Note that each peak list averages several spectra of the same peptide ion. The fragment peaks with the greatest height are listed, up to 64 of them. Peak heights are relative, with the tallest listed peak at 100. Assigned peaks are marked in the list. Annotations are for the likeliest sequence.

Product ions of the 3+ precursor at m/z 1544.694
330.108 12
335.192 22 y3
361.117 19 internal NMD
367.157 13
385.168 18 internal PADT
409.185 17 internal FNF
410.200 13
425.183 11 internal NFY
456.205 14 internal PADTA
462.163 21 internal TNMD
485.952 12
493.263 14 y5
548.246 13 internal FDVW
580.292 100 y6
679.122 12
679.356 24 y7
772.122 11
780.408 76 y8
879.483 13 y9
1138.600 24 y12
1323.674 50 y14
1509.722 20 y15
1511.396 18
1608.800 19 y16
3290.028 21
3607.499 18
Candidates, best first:
  VTNMDPADTATYYC[Carbamidomethyl]AR[Deamidated]DMIFNFYFDVWGQGTTVTVSSASTK, probability 0.70
  VTNMDPADTATYYC[Carbamidomethyl]ARDMIFN[Deamidated]FYFDVWGQGTTVTVSSASTK, probability 0.10
  VTN[Deamidated]MDPADTATYYC[Carbamidomethyl]ARDMIFNFYFDVWGQGTTVTVSSASTK, probability 0.10

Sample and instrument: Peptide fragmentation: HCD.